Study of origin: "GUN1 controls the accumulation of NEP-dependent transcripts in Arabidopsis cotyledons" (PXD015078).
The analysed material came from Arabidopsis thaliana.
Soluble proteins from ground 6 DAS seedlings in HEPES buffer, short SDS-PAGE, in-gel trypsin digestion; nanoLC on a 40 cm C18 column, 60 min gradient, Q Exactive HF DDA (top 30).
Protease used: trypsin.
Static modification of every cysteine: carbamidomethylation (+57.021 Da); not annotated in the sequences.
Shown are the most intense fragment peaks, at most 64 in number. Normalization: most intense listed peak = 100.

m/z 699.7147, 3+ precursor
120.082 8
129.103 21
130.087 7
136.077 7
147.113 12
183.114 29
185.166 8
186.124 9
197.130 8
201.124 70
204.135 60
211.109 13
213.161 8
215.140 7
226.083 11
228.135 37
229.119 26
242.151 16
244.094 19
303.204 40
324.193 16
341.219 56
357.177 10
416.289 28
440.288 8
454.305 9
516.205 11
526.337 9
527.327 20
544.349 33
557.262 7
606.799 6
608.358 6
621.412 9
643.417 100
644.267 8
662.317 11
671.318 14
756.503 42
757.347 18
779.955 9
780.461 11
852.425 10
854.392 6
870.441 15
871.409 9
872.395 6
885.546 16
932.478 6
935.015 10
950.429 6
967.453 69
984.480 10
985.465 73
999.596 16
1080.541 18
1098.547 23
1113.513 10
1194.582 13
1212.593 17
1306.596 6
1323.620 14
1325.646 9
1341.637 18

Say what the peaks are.
147.113 = y1 +K; 204.135 = y2 +G; 303.204 = y3 +V; 416.289 = y4 +L; 544.349 = y5 +Q; 643.417 = y6 +V; 756.503 = y7 +I; 885.546 = y8 +E; 999.596 = y9 +N; 935.015 = y16++; 229.119 = b2 +EV; 870.441 = b7; 985.465 = b8 +D; 1098.547 = b9 +L; 1212.593 = b10 +N; 606.799 = b10++; 1341.637 = b11 +E; 671.318 = b11++; 129.103 = y1-H2O; 130.087 = y1-NH3; 186.124 = y2-H2O; 527.327 = y5-NH3; 211.109 = b2-H2O; 324.193 = b3-H2O; 608.358 = b5-H2O; 852.425 = b7-H2O; 967.453 = b8-H2O; 1080.541 = b9-H2O; 1194.582 = b10-H2O; 1323.620 = b11-H2O; 662.317 = b11-H2O++; 201.124 = a2; 185.166 = internal VL-CO; 213.161 = internal VL; 226.083 = internal NE-H2O; 228.135 = internal LN; 242.151 = internal LQ; 244.094 = internal NE; 341.219 = internal VLQ; 357.177 = internal LNE; 440.288 = internal VQLV; 454.305 = internal IVQL; 516.205 = internal REDD

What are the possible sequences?
EVLQREDDLNEIVQLVGK
Reliability: 99%

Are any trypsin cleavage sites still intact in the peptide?
1 in total, after R5.